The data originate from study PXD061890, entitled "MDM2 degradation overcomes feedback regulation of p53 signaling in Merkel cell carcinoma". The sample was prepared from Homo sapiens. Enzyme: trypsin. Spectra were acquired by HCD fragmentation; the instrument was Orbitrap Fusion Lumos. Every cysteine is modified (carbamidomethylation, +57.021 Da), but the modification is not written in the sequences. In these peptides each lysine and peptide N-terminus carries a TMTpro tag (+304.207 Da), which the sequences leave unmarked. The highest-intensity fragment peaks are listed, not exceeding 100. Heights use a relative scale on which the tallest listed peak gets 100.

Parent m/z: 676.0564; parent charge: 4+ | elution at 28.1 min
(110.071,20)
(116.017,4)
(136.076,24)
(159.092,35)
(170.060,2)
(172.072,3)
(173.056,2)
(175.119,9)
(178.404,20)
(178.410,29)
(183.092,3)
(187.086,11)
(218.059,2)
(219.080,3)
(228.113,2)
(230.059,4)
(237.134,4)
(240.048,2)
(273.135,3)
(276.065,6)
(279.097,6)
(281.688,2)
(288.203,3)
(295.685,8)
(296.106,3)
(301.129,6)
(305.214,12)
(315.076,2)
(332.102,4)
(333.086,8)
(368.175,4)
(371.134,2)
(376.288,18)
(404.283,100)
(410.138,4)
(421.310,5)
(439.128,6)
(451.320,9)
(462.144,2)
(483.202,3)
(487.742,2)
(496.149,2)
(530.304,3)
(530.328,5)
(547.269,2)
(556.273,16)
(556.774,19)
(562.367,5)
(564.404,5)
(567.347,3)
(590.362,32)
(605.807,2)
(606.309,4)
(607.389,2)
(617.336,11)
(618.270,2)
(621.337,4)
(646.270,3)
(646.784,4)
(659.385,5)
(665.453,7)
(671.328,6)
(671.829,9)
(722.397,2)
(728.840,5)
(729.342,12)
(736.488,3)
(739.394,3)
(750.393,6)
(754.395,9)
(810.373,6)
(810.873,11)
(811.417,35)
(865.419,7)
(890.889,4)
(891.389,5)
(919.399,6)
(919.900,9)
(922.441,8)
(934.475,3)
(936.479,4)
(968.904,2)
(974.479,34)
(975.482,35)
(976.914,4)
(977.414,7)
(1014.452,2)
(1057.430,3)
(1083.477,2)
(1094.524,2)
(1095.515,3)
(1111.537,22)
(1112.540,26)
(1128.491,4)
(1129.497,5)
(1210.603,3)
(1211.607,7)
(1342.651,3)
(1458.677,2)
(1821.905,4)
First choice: VWCDGCYDMVHYGHSNQLR
Posterior probability: 0.99
Modified residues: only the fixed ones
Elemental formula: C110[13C]7H170N32[15N]2O34S3
Error: +0.3 ppm
Matched intensity: 69%
From protein: Ethanolamine-phosphate cytidylyltransferase (PCYT2, Q99447)
Location: 25-43
Protein's organism: Homo sapiens
Order not shown by the fragments: N16-Q17
Fragment annotation: immonium H (110.071), immonium Y (136.076), immonium W (159.092), DG internal (173.056), y1 (175.119), GC internal (218.059), VH internal (237.134), HY-CO internal (273.135), CD internal (276.065), YD internal (279.097), y2 (288.203), HY internal (301.129), tag ion (305.214), CDG internal (333.086), MVH internal (368.175), a1 (376.288), b1 (404.283), YDM internal (410.138), CYD internal (439.128), WCD internal (462.144), DMVH internal (483.202), y8(2+) (487.742), DGCY internal (496.149), y4 (530.304), y9-H2O(2+) (547.269), y9(2+) (556.273), y9(2+) iso1 (556.774), a2 (562.367), b2 (590.362), y10(2+) (605.807), y5 (617.336), y11(2+) (671.328), y11(2+) iso1 (671.829), a3 (722.397), y12(2+) (728.840), b3 (750.393), y6 (754.395), y13(2+) (810.373), y13(2+) iso1 (810.873), y7 (811.417), b4 (865.419), b5 (922.441), y8 (974.479), y8 iso1 (975.482), y9 (1111.537), y9 iso1 (1112.540), y10 (1210.603)